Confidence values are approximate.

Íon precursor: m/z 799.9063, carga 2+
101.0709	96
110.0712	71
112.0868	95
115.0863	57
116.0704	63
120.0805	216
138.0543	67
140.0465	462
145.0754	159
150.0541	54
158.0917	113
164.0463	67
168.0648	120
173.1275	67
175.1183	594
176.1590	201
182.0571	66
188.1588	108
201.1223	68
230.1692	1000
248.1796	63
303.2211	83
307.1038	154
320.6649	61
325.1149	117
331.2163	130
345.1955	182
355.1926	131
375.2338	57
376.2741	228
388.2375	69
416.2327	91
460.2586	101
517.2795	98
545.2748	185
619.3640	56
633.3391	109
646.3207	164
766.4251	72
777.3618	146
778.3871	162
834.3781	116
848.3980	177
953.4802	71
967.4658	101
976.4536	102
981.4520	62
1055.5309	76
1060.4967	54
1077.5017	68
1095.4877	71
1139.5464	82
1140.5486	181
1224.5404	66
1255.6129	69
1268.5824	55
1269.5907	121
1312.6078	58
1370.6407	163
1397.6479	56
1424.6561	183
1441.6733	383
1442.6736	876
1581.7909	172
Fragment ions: immonium Q = 101.0709, immonium R-NH3 = 112.0868, immonium F = 120.0805, y1-NH3 = 158.0917, y1 = 175.1183, tag ion = 230.1692, a1 = 303.2211, b1 = 331.2163, y3 = 375.2338, b2 = 460.2586, b3 = 517.2795, b4 = 646.3207, b5 = 777.3618, b6 = 848.3980, y8 = 953.4802, b7 = 976.4536, b8 = 1077.5017, y10 = 1139.5464, y11 = 1268.5824
Best match: (+229.16)-TEGEMAQTFSLR
Estimated confidence: 99%
Theoretical neutral mass: 1597.7973 Da
Matched intensity: 36%
Protein match: Mitochondrial import receptor subunit TOM70 (NEMVEDRAFT_v1g234457, A7RTM1)
Protein positions: 533-544
Taxon: Nematostella vectensis
Observed mass: 1597.798 Da

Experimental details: The sample is from Nematostella vectensis. The sample: material: decellularized mesoglea (extracellular matrix). Digestion: trypsin. Run on Q Exactive.